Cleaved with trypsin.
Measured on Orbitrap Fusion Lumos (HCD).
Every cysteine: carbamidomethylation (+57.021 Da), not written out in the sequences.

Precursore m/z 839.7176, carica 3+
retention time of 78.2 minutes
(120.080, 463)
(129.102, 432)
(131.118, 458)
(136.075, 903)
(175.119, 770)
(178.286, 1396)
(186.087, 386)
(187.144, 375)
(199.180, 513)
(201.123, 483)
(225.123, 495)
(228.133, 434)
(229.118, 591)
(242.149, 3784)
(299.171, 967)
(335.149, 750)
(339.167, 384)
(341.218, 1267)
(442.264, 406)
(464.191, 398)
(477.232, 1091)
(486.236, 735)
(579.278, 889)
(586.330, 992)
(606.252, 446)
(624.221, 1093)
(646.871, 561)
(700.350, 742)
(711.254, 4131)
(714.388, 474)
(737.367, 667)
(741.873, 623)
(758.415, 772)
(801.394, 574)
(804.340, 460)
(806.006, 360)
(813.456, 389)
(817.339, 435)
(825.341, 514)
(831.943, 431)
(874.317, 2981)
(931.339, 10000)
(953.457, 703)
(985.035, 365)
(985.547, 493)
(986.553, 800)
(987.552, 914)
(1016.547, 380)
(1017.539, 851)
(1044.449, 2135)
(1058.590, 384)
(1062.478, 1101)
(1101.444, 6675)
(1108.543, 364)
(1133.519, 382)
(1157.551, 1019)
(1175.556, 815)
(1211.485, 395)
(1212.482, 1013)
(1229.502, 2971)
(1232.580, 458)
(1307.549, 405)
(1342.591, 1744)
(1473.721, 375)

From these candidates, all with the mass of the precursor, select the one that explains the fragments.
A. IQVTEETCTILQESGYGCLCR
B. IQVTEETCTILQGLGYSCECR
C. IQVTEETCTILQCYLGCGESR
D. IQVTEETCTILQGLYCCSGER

Answer: B (IQVTEETCTILQGLGYSCECR). Matched b and y ions: 12 for A, 18 for B, 11 for C and 13 for D.

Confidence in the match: high
Identified fragments: 136.075 imm Y | 175.119 y1+ | 186.087 internal QG | 201.123 internal VT | 225.123 b2-NH3+ | 228.133 internal QV | 242.149 b2+ | 299.171 internal LQG | 335.149 y2+ | 341.218 b3+ | 442.264 b4+ | 464.191 y3+ | 606.252 y10-H2O++ | 624.221 y4+ | 700.350 b6+ | 711.254 y5+ | 801.394 b7+ | 874.317 y6+ | 931.339 y7+ | 1062.478 b9+ | 1101.444 y9+ | 1157.551 b10-H2O+ | 1175.556 b10+ | 1211.485 y10-H2O+ | 1212.482 y10-NH3+ | 1229.502 y10+ | 1342.591 y11+ | 1473.721 b13+